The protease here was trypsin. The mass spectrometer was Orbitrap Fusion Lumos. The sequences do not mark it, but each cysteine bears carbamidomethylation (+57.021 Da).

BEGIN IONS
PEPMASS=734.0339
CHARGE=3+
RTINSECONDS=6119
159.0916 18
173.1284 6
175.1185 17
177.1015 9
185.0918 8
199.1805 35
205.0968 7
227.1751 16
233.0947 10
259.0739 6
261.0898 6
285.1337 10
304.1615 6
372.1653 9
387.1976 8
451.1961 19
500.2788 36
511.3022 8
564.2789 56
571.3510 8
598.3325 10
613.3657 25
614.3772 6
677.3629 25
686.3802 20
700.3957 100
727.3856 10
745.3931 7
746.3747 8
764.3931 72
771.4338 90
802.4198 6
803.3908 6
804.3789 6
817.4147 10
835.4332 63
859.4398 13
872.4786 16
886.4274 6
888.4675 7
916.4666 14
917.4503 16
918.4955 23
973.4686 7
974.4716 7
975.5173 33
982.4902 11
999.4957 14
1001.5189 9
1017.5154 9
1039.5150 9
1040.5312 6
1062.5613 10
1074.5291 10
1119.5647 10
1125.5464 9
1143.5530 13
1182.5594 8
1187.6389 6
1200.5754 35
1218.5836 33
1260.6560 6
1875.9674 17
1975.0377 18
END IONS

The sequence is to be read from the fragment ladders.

The neutral mass of the precursor (m/z 734.0339, 3+) is 2199.080 Da.

y ladder from the C-terminus, baseline water + proton = 19.018:
y1 175.1185: +156.1007 = R
y2 304.1615: +129.0430 = E
y3 451.1961: +147.0346 = M(+15.99)
y4 564.2789: +113.0828 = L/I
y5 677.3629: +113.0840 = L/I
y6 764.3931: +87.0302 = S
y7 835.4332: +71.0401 = A
y8 982.4902: +147.0570 = F
y9 1039.5150: +57.0248 = G
Intact peptide (MH+) less the final y ion: 1160.57 = a stretch of undetermined residues

b series, N-terminal end first, starting from the mass of a proton (1.007):
b2 227.1751: +226.1678 = possibly L/I + L/I
b4 511.3022: +284.1271 = tentatively F + H, order unknown
b5 598.3325: +87.0303 = S
b6 745.3931: +147.0606 = F
b7 802.4198: +57.0267 = G
b8 859.4398: +57.0200 = G
b9 916.4666: +57.0268 = G
b10 1017.5154: +101.0488 = T
b11 1074.5291: +57.0137 = G
b13 1218.5836: +144.0545 = tentatively G + S, order unknown

The complement of y 1039.5150 lies 87.05 from b 1074.5291: S

Result: (226.1678 Da)(284.1271 Da)SFGGGTGSGFASLLM[+15.9949]ER, incomplete where a mass is shown. Read L as L or I.

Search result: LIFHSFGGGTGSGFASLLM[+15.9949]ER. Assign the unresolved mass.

226.1678 = LI (calculated 226.168)
284.1271 = FH (calculated 284.127)
Its calculated mass is 2199.078 Da, and the precursor gives 2199.080.

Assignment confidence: 0.99
Matched peaks: 175.1185: y(1), 304.1615: y(2), 451.1961: y(3), 564.2789: y(4), 677.3629: y(5), 764.3931: y(6), 835.4332: y(7), 982.4902: y(8), 1039.5150: y(9), 227.1751: b(2), 511.3022: b(4), 598.3325: b(5), 745.3931: b(6), 802.4198: b(7), 859.4398: b(8), 916.4666: b(9), 1017.5154: b(10), 1074.5291: b(11), 1218.5836: b(13), 387.1976: y(3)-CH4SO, 500.2788: y(4)-CH4SO, 613.3657: y(5)-CH4SO, 700.3957: y(6)-CH4SO, 746.3747: y(6)-H2O, 771.4338: y(7)-CH4SO, 817.4147: y(7)-H2O, 918.4955: y(8)-CH4SO, 975.5173: y(9)-CH4SO, 1062.5613: y(10)-CH4SO, 727.3856: b(6)-H2O, 999.4957: b(10)-H2O, 1143.5530: b(12)-H2O, 1200.5754: b(13)-H2O, 199.1805: a(2), 888.4675: a(9), 177.1015: int. FG-CO, 205.0968: int. FG, 285.1337: int. FH, 372.1653: int. FHS